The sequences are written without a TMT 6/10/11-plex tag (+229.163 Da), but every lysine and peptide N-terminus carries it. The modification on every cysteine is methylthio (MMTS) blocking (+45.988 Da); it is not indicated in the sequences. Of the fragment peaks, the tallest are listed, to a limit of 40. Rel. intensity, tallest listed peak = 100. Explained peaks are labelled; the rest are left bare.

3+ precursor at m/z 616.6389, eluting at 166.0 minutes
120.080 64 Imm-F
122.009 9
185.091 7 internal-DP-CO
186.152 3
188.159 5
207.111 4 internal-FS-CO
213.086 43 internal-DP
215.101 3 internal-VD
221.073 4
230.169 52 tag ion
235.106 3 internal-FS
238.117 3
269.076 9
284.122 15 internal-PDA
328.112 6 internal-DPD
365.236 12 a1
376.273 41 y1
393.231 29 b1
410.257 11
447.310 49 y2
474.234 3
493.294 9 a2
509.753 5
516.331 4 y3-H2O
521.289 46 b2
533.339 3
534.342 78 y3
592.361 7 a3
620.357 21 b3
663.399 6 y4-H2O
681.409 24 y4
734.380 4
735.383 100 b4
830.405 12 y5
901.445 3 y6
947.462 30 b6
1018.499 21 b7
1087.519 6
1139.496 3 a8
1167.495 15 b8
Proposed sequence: YQVDPDACFSAK [99%]
PTMs: only the fixed ones
Molecular formula: C76[13C]8H128N16[15N]2O24S2
Theoretical neutral mass: 1846.8999 Da
Intensity explained: 92%
Neutral mass: 1846.895 Da

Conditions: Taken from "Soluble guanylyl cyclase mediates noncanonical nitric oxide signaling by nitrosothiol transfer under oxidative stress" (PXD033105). Species listed for the study: Mus musculus and Rattus norvegicus. Cleavage enzyme: trypsin. The mass spectrometer used for acquisition was Q Exactive HF.